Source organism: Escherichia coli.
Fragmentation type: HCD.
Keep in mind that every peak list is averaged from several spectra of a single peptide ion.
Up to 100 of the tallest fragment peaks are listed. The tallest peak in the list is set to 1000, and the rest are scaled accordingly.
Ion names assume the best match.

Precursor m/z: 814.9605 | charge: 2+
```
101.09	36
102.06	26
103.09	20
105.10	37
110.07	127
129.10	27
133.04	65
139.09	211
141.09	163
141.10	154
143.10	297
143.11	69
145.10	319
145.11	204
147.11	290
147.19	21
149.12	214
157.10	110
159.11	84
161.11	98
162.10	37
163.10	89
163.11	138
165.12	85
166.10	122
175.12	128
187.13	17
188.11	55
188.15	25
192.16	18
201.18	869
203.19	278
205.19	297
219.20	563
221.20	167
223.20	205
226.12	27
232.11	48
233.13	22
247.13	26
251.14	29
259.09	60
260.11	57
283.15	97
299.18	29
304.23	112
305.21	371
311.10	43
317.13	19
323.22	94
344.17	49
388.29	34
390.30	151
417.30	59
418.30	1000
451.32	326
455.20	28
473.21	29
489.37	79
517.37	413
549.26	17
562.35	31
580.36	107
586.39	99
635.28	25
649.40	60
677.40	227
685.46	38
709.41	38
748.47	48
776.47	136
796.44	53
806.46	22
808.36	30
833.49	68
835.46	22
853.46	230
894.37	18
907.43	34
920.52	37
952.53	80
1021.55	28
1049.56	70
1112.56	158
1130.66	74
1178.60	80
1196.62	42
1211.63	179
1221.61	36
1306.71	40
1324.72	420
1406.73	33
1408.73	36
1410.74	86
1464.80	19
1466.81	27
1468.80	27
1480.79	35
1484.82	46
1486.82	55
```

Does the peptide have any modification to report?
Yes, report an iTRAQ 8-plex tag on the N-terminus, carbamidomethylation on C3 and an iTRAQ 8-plex tag on K9.

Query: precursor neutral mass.
1627.906 Da, from (m/z − 1.00728) × 2.

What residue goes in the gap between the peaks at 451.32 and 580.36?
It works out to 129.04, which fits glutamate (E) (residue mass 129.04).

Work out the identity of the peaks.
451.32 y_1 +K(+304.21); 580.36 y_2 +E; 709.41 y_3 +E; 796.44 y_4 +S; 853.46 y_5 +G; 952.53 y_6 +V; 1112.56 y_7 +C(+57.02); 1211.63 y_8 +V; 418.30 b_1 +(+304.21)-L; 517.37 b_2 +V; 677.40 b_3 +C(+57.02); 776.47 b_4 +V; 833.49 b_5 +G; 920.52 b_6 +S; 1049.56 b_7 +E; 1178.60 b_8 +E; 562.35 y_2-H2O; 835.46 y_5-H2O; 390.30 a_1; 489.37 a_2; 649.40 a_3; 748.47 a_4; 806.46 p-NH3^2+; 317.13 C(+57.02)VG internal; 102.06 immonium E; 133.04 immonium C(cam); 305.21 whole tag

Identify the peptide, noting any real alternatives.
(+304.21)-LVC(+57.02)VGSEEK(+304.21) (99%)

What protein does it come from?
Glutathione reductase (gor, P06715), residues 393 to 401.

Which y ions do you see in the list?
y1, y2, y3, y4, y5, y6, y7 and y8.

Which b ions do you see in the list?
b1, b2, b3, b4, b5, b6, b7 and b8.

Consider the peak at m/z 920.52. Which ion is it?
At m/z 920.52 the ion is b_6, which denotes the first 6 residues (LVCVGS), charge 1+.